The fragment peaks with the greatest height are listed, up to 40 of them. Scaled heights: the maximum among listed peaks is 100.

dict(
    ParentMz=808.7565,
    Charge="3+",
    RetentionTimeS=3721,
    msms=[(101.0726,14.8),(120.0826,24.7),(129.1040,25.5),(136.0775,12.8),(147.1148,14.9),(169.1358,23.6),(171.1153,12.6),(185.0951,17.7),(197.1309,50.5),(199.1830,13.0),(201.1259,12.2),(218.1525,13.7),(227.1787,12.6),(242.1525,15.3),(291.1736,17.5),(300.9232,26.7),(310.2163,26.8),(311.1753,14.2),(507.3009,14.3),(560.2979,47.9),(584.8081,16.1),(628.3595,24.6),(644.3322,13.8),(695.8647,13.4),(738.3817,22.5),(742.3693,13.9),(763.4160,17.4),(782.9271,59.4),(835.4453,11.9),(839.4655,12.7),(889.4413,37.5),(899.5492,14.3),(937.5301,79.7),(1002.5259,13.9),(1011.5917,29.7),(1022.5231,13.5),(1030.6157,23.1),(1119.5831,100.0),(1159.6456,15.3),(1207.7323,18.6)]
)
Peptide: IGEDDLVFITTTPSTAMESVVAK [0.90]
Mods: none; Monoisotopic mass: 2423.2142 Da; Bond coverage: 9 of 22; Measured neutral mass: 2423.248 Da; Order taken from the database: I1-G2, E3-V7, S14-A16, M17-V21
Identified fragments:
  147.1148 y1
  218.1525 y2
  763.4160 y7
  1022.5231 y10
  1119.5831 y11
  560.2979 y11(2+)
  171.1153 b2
  742.3693 b7
  889.4413 b8
  1002.5259 b9
  129.1040 y1-H2O
  201.1259 y2-NH3
  120.0826 immonium F

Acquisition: Recorded for this sample: material: bacterial cells; medium: meat simulation medium; time: exponential growth phase. The peptides result from digestion with trypsin. Acquired on Q Exactive HF-X with HCD.